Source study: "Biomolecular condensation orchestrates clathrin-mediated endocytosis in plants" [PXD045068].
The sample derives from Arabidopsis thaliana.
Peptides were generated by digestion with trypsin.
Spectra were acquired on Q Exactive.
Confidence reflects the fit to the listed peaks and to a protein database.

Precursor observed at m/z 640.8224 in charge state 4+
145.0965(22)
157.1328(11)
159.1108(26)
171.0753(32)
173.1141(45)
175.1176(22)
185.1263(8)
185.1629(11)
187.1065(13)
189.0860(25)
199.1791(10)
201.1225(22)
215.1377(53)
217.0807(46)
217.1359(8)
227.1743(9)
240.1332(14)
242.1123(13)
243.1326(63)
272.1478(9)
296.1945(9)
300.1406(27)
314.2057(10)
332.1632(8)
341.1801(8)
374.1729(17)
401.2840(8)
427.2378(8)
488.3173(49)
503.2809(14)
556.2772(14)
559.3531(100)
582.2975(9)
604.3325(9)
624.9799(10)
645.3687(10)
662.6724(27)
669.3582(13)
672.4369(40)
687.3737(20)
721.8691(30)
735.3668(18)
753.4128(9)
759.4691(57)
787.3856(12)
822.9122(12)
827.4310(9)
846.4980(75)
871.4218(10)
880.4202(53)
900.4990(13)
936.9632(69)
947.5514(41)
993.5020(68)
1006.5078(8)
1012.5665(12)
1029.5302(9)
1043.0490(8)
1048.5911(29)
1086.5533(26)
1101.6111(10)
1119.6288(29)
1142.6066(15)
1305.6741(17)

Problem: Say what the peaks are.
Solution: 189.09 = a_2, 217.08 = b_2, 503.28 = y_4, 624.98 = y_15^3+, 662.67 = y_16^3+, 721.87 = y_11^2+, 753.41 = y_6, 787.39 = y_12^2+, 822.91 = y_13^2+, 871.42 = y_14-18^2+, 880.42 = y_14^2+, 900.50 = y_7, 936.96 = y_15^2+, 993.50 = y_16^2+, 1029.53 = y_8, 1043.05 = y_17^2+, 1086.55 = y_18^2+, 1142.61 = y_9, 1305.67 = y_10

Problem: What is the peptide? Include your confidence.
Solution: TDTASVLLDAMHYIEFLHEQVK
ID confidence: 99%

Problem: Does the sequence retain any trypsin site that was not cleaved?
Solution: Count: 0.

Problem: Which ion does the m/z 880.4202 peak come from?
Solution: m/z 880.4202 is due to y_14^2+, that is, the last 14 residues (DAMHYIEFLHEQVK), charge 2+.

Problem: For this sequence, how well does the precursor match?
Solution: The calculated m/z comes out at 640.8243, for an error of -2.9 ppm.